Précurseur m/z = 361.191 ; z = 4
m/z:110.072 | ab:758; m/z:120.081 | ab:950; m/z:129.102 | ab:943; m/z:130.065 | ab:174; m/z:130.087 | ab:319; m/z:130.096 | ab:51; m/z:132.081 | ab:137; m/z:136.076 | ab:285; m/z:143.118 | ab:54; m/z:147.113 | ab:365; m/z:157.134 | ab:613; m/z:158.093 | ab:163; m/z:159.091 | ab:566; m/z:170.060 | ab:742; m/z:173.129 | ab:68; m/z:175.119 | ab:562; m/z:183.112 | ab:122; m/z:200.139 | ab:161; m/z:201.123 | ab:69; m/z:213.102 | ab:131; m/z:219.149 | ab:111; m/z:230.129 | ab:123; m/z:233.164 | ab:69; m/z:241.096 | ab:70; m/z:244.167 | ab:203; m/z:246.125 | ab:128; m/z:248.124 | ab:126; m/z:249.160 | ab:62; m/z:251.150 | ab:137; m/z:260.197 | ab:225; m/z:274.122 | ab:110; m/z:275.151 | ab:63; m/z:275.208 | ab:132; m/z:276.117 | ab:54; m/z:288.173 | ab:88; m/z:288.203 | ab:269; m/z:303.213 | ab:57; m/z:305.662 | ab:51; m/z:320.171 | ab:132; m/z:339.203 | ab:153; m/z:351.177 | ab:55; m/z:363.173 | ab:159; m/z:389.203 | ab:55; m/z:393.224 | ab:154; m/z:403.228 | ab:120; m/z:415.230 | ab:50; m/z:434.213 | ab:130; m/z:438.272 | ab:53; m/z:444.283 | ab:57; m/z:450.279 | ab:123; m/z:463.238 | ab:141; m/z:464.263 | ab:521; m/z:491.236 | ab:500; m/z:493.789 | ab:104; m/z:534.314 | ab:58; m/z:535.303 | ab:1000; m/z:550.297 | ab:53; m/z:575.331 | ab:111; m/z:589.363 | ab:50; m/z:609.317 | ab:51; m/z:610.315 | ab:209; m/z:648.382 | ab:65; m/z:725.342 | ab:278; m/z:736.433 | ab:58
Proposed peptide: RYNGIIDC(+57.02)FKR, probability 0.99
Modified residues: carbamidomethylation on C8 | Molecular formula: C63H100N20O17S | Matched intensity: 28% | Bond coverage: 8 of 10 | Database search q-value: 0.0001 | Source protein: ADP,ATP carrier protein (aac, P02723) | Location: 56-66 | Protein's organism: Neurospora crassa | Residues whose order the peaks leave open: R1-Y2
Fragment annotation: F immonium = 120.08, y1 = 175.12, b4 = 491.24, Y immonium = 136.08, y5 = 725.34, y4 = 610.32, y1-NH3 = 158.09, y5^2 = 363.17, a4 = 463.24, b2 = 320.17, b3 = 434.21, b4^2 = 246.13, y3 = 450.28, y2 = 303.21, y4^2 = 305.66

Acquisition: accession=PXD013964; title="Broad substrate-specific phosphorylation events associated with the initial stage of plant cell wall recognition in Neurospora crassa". This one is from Neurospora crassa. Recorded for this sample: strain: FGSC 2489; genotype: wild type; medium: Vogel's salts, pre-grown on 2% sucrose; treatment: glucomannodextrins; dose: 2 mM; time: 2 minute. Enzymatic digestion was performed using trypsin. Instrument of acquisition: Q Exactive.